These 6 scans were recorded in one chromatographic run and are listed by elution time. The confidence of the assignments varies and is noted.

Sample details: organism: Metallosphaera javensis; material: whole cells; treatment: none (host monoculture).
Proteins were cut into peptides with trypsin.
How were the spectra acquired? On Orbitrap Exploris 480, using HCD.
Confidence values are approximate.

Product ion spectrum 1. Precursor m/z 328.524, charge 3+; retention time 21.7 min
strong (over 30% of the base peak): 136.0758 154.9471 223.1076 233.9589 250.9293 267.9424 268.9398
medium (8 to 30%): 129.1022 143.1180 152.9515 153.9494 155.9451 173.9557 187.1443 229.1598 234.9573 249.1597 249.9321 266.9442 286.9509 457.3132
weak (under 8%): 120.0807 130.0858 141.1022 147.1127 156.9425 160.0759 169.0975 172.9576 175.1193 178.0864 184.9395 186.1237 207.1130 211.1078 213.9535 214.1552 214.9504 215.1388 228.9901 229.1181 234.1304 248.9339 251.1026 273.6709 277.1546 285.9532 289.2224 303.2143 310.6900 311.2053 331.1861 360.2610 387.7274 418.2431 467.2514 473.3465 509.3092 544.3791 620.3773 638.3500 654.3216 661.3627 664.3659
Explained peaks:
y1 147.11
y2 289.22
y3 360.26
y4 457.31
y4(2+) 229.16
y5 620.38
y5(2+) 310.69
b2 251.10
y1-H2O 129.10
y1-NH3 130.09
a2 223.11
int. PAK(me) 311.21
imm Y 136.08
Sequences that fit:
1. SYLYPAK(me)K - 0.75
2. something unlisted - 0.25

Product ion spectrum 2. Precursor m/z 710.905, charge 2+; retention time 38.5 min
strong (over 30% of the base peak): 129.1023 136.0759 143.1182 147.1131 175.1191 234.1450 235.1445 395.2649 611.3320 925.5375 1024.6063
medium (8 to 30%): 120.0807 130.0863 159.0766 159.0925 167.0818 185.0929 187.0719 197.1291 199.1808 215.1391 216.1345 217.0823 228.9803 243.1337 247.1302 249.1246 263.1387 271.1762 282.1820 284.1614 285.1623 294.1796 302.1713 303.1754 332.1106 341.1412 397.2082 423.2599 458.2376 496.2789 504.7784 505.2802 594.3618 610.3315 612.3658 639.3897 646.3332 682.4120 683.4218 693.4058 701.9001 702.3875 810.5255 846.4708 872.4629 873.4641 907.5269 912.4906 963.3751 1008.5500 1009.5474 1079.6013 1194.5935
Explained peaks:
y1 147.11
y2 234.15
y3 397.21
y4 496.28
y9 1079.60
b2 243.13
b5 612.37
b8 925.54
b9 1024.61
y1-H2O 129.10
y1-NH3 130.09
y2-H2O 216.13
b5-H2O 594.36
b8-H2O 907.53
a2 215.14
p-H2O(2+) 701.90
p-NH3(2+) 702.39
imm Y 136.08
Sequences that fit:
1. ELVK(me)QVVDVYSK - 0.85
2. something unlisted - 0.15
Cleavages seen: 7 of 11

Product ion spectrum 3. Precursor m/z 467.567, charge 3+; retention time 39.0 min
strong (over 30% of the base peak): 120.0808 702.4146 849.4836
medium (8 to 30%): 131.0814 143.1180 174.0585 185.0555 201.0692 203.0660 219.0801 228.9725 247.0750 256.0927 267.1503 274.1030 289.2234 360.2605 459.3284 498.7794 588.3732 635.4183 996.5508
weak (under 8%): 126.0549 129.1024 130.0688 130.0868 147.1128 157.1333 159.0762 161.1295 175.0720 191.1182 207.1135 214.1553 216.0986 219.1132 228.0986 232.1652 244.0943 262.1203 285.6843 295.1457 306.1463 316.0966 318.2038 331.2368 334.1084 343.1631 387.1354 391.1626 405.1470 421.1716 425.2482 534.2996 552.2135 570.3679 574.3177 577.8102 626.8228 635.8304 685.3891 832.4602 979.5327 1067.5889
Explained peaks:
y1 147.11
y2 289.22
y3 360.26
y4 459.33
y5 588.37
y6 702.41
y7 849.48
y7(2+) 425.25
y8 996.55
y8(2+) 498.78
y9 1067.59
y9(2+) 534.30
y10(2+) 577.81
b2 247.08
b3 334.11
b4 405.15
b5 552.21
y1-H2O 129.10
y1-NH3 130.09
y5-H2O(2+) 285.68
y6-NH3 685.39
y7-NH3 832.46
y8-NH3 979.53
b3-H2O 316.10
b4-H2O 387.14
a2 219.08
int. SA-CO 131.08
int. SA 159.08
int. DS-CO 175.07
int. DS-H2O 185.06
int. AF-CO 191.12
int. DS 203.07
int. AK(me) 214.16
int. NE-CO 216.10
int. AF 219.11
int. NE 244.09
int. DSA-H2O 256.09
int. FN 262.12
int. FF-CO 267.15
int. DSA 274.10
int. FF 295.15
int. SAF 306.15
int. NEV 343.16
int. FNE 391.16
int. DSAF 421.17
imm F 120.08
Sequences that fit:
1. MDSAFFNEVAK(me)K - 0.90
Cleavages seen: 10 of 11

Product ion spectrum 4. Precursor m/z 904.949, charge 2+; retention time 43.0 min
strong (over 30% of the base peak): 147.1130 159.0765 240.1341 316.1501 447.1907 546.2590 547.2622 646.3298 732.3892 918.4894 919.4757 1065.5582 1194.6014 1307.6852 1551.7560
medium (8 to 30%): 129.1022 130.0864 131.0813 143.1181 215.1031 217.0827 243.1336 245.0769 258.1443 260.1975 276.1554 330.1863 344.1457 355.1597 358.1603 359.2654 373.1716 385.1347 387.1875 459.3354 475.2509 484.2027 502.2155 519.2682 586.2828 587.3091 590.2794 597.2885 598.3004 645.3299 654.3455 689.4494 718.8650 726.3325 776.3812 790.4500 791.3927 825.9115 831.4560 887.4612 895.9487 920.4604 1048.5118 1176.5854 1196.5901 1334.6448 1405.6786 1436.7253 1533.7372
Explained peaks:
y1 147.11
y2 276.16
y4 475.25
y5 590.28
y6 732.39
y7 831.46
y8 918.49
y9 1065.56
y10 1194.60
y11 1307.69
y11(2+) 654.35
y12 1436.73
y12(2+) 718.87
y13 1551.76
y13(2+) 776.38
y14(2+) 825.91
b2 159.08
b3 258.14
b4 373.17
b5 502.22
b12 1334.64
b13 1405.68
b14 1533.74
y1-H2O 129.10
y1-NH3 130.09
y3-NH3 387.19
y10-H2O 1176.59
b3-H2O 240.13
b4-H2O 355.16
b5-H2O 484.20
b6-H2O 597.29
b7-H2O 726.33
a2 131.08
p-H2O(2+) 895.95
int. VD 215.10
int. DE-CO 217.08
int. EL 243.13
int. DE 245.08
int. TVD 316.15
int. VDE 344.15
int. DEL 358.16
Sequences that fit:
1. GTVDELEFSVK(me)DAQEK - 0.80
2. GTVDELEFSVKD(me)AQEK - 0.05
The fragments leave the site open.

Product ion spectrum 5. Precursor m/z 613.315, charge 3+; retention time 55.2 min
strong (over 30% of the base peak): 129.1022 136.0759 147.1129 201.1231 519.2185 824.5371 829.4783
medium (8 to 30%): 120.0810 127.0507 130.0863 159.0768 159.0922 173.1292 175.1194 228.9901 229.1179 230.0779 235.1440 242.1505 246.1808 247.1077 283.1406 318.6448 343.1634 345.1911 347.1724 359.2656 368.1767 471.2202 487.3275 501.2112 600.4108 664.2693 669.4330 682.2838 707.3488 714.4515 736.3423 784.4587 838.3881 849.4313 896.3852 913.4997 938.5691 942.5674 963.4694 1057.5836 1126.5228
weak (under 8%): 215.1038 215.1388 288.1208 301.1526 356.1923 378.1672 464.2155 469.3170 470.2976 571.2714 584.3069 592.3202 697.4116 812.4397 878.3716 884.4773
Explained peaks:
y1 147.11
y2 246.18
y3 359.27
y4 487.33
y5 600.41
y6 714.45
y7 829.48
y8 942.57
y9 1057.58
b3 301.15
b4 519.22
b5 682.28
b7 896.39
y1-H2O 129.10
y1-NH3 130.09
y4-H2O 469.32
y4-NH3 470.30
y6-NH3 697.41
y7-NH3 812.44
b3-H2O 283.14
b4-H2O 501.21
b5-H2O 664.27
b7-H2O 878.37
int. DL-CO 201.12
int. VD 215.10
int. DL 229.12
int. DN 230.08
int. IQ 242.15
int. LDN 343.16
int. KW(diox) 347.17
int. NIQ 356.19
int. YVD 378.17
int. DNIQ 471.22
imm Y 136.08
imm W 159.09
Sequences that fit:
1. GDKW(diox)YVDLDNIQIVK - 0.90
Cleavages seen: 12 of 14

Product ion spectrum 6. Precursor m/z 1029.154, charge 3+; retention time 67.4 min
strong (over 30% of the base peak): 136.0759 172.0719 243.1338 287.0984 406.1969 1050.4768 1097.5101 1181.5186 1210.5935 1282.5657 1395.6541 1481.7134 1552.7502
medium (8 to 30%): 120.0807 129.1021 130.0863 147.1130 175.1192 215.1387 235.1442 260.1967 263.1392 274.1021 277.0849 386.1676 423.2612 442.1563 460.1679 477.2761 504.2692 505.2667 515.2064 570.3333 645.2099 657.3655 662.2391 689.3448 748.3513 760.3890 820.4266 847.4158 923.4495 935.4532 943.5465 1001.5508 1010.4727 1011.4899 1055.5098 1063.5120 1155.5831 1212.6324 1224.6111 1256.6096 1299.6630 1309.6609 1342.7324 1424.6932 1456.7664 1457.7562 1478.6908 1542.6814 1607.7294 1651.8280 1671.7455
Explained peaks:
y1 175.12
y9 1001.55
y11 1212.63
y12 1299.66
y19(2+) 1063.51
y21(2+) 1155.58
y23(2+) 1256.61
b3 274.10
b5 460.17
y23-CH4SO(2+) 1224.61
b5-H2O 442.16
b12-H2O 1097.51
Sequences that fit:
1. SGEADIAMAIGVEQM(ox)HQ(deam)SPNPTVVEMIGR isolated at M+1 - 0.35
2. SGEADIAMAIGVEQ(deam)M(ox)HQSPNPTVVEMIGR isolated at M+1 - 0.25
3. something unlisted - 0.40